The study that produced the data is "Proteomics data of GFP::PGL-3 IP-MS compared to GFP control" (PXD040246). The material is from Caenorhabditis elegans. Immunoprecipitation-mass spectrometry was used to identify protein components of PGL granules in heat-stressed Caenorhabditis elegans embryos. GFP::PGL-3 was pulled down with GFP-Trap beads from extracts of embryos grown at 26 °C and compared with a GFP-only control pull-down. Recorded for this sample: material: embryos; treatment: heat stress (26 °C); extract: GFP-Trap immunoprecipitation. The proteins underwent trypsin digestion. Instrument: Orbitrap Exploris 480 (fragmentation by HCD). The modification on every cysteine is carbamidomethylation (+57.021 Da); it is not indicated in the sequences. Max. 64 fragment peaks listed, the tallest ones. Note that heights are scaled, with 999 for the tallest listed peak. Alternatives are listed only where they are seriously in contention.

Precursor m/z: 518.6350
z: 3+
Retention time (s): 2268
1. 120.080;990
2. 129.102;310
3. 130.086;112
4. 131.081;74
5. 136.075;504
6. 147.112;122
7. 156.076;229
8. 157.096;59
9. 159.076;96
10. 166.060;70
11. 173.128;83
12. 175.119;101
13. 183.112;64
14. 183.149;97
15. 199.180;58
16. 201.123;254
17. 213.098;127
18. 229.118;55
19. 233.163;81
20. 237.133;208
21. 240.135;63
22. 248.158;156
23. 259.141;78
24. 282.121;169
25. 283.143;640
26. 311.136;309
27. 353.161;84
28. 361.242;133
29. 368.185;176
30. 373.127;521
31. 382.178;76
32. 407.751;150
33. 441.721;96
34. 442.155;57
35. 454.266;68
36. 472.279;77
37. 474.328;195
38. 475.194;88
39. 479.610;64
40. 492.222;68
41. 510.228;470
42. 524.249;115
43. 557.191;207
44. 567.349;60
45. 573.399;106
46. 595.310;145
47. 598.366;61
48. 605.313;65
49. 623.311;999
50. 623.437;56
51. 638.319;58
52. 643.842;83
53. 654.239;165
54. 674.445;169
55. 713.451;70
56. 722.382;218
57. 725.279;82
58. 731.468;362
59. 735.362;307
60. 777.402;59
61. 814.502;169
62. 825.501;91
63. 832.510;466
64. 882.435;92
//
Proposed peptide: VHGSEIVTGTVLLTK
Estimated probability: 0.99
Mods: none
Chemical formula: C69H120N18O22
Theoretical neutral mass: 1552.8825 Da
Precursor error: +0.5 ppm
Matched intensity: 39%
Bond coverage: 11 of 14
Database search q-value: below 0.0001
Taxon: Caenorhabditis elegans
Precursor neutral mass: 1552.883 Da
Residues the ladder does not order: V1-H2, G3-E5
Fragment matches:
623.311 → b6
510.228 → b5
832.510 → y8
731.468 → y7
129.102 → y1-18
722.382 → b7
237.133 → b2
474.328 → y4
674.445 → y6
814.502 → y8-18
248.158 → y2
407.751 → y8-18(2+)
361.242 → y3
147.112 → y1
130.086 → y1-17
573.399 → y5
713.451 → y7-18
492.222 → b5-18
605.313 → b6-18